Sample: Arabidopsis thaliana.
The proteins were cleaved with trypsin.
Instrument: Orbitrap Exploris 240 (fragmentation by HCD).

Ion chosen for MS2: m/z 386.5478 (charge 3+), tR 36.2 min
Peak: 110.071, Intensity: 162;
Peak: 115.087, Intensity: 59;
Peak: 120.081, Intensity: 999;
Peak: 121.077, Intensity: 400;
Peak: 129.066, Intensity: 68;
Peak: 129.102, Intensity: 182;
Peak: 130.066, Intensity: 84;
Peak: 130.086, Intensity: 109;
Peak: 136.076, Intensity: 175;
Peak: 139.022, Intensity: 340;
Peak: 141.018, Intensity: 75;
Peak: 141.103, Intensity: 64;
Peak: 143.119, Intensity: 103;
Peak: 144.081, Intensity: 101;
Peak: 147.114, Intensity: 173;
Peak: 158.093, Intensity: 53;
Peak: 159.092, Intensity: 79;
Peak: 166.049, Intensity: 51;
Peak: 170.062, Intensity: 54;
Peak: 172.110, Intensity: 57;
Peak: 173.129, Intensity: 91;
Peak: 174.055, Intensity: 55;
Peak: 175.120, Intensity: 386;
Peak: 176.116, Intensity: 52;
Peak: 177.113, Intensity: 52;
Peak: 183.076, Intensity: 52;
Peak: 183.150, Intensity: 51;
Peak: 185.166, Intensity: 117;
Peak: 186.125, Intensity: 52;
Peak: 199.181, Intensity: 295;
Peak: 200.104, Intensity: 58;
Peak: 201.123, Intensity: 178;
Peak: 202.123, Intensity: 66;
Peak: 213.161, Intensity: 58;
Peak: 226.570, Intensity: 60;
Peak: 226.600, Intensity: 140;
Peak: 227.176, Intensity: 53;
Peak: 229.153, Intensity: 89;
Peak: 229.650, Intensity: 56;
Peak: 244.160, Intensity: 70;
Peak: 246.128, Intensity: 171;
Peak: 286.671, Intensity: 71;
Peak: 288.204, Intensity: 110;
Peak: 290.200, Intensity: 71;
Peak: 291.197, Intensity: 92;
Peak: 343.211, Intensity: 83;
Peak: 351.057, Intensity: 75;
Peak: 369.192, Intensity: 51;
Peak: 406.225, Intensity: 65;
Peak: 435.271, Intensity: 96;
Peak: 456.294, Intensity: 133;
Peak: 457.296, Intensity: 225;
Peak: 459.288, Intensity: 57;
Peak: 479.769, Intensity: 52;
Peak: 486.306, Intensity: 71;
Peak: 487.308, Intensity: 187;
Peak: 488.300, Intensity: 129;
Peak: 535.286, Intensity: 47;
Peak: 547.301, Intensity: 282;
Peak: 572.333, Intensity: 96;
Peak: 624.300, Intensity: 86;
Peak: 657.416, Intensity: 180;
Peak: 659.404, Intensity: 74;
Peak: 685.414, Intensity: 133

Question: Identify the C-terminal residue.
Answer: The residue is arginine (R).

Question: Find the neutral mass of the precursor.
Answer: Computed: 1156.622 Da. Method: (m/z − 1.00728) × 3.

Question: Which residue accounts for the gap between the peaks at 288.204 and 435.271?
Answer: The residue matching the gap of 147.067 is phenylalanine (F), residue mass 147.068.

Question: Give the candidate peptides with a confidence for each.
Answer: AQC[+57.0215]ILHFLR (prob. 0.99)

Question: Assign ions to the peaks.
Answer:
  110.07 immonium H
  120.08 immonium F
  158.09 y1-NH3
  172.11 a2
  175.12 y1
  183.08 b2-NH3
  200.10 b2
  286.67 y4²⁺
  288.20 y2
  343.21 y5²⁺
  435.27 y3
  479.77 y7²⁺
  535.29 y8-NH3²⁺
  572.33 y4
  685.41 y5

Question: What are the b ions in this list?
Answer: b2.

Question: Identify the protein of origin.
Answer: SWI/SNF complex subunit SWI3C (SWI3C, Q9XI07), residues 435 to 443; number of other genes with the same peptide: 3.

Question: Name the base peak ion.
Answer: m/z 120.081 = immonium F; the immonium ion of phenylalanine.

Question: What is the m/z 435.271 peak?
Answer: For m/z 435.271, the assignment is y3: the last 3 residues (FLR), charge 1+.